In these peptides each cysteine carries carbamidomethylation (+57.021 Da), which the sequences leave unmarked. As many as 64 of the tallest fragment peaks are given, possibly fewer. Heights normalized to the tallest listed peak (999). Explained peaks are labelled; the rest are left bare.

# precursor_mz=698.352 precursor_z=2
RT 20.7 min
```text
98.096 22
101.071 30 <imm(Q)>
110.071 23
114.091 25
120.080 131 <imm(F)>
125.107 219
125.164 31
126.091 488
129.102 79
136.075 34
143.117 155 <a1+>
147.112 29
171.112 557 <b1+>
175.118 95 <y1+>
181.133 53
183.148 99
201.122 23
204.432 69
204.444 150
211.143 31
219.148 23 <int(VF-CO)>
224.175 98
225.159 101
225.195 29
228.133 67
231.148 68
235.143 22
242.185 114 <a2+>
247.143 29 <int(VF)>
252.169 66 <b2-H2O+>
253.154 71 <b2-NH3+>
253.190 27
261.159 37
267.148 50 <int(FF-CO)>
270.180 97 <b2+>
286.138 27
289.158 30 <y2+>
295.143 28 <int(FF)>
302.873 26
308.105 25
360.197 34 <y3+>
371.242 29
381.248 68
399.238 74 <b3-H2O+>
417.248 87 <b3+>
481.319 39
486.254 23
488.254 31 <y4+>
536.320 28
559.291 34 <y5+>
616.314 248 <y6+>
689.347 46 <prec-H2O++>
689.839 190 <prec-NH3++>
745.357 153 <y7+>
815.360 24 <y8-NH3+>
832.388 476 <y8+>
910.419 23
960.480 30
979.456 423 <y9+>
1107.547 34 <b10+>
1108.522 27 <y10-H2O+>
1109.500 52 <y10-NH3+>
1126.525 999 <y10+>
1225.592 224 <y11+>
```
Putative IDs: {"(+42.01)-KVFFSEGAQANR": "90%", "K(+42.01)VFFSEGAQANR": "5%"}
PTMs: acetylation on the N-terminus; Calculated mass: 1394.6943 Da; Cleavages seen: 11 of 11; Precursor neutral mass: 1394.689 Da

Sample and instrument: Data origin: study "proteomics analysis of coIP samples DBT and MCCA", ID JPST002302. In terms of species, the sample is from Mus musculus. Recorded for this sample: genotype: wild type; treatment: anti-MCCA antibody pull-down. The peptides result from digestion with trypsin. MS instrument: Q Exactive | fragmentation: HCD.